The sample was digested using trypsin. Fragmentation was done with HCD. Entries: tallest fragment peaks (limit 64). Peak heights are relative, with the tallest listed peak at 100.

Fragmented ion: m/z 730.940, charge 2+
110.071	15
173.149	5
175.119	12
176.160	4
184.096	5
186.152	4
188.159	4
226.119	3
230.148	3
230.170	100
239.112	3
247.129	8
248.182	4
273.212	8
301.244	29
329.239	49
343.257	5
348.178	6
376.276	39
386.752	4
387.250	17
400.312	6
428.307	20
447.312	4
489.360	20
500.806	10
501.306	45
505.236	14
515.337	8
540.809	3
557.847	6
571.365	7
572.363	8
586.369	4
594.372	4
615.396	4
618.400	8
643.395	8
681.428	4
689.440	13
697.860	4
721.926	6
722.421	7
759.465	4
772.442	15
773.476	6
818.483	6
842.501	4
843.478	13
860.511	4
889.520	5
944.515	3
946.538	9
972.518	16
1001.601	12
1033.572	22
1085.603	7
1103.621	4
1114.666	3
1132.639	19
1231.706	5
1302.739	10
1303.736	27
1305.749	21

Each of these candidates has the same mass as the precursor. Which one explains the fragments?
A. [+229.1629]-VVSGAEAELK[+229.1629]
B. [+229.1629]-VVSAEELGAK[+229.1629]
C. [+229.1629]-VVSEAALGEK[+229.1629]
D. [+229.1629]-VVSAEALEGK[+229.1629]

A
b and y ions matched in the spectrum: 18 for A, 10 for B, 8 for C and 9 for D.

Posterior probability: 0.99
Annotated peaks: 230.170 tag ion | 301.244 a1 | 329.239 b1 | 376.276 y1 | 400.312 a2 | 428.307 b2 | 489.360 y2 | 515.337 b3 | 572.363 b4 | 618.400 y3 | 643.395 b5 | 689.440 y4 | 722.421 parent-17^2+ | 772.442 b6 | 818.483 y5 | 843.478 b7 | 889.520 y6 | 946.538 y7 | 972.518 b8 | 1033.572 y8 | 1085.603 b9 | 1132.639 y9